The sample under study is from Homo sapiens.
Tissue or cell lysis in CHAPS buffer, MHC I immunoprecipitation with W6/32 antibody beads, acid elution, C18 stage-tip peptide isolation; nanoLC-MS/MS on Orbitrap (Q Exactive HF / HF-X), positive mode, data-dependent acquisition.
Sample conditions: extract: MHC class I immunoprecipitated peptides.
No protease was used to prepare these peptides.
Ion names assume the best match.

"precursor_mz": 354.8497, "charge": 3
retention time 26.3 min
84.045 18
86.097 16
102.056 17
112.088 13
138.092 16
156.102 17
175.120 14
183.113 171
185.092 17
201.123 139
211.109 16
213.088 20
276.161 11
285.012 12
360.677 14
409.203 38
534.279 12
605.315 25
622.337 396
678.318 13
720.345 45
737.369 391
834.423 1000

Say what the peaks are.
y_1 = 175.120, y_4++ = 276.161, y_5 = 622.337, y_6 = 737.369, y_7 = 834.423, y_4-NH3 = 534.279, y_5-NH3 = 605.315, y_6-NH3 = 720.345, y_6-NH3++ = 360.677, y_7-NH3++ = 409.203, b_2-H2O = 211.109, a_1 = 102.056, a_2 = 201.123, internal-PD-CO = 185.092, internal-PD = 213.088, Imm-E-H2O = 84.045, Imm-R-NH3 = 112.088

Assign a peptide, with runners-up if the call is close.
EVPDAYRGR
Probability: 99%
Alternatives: -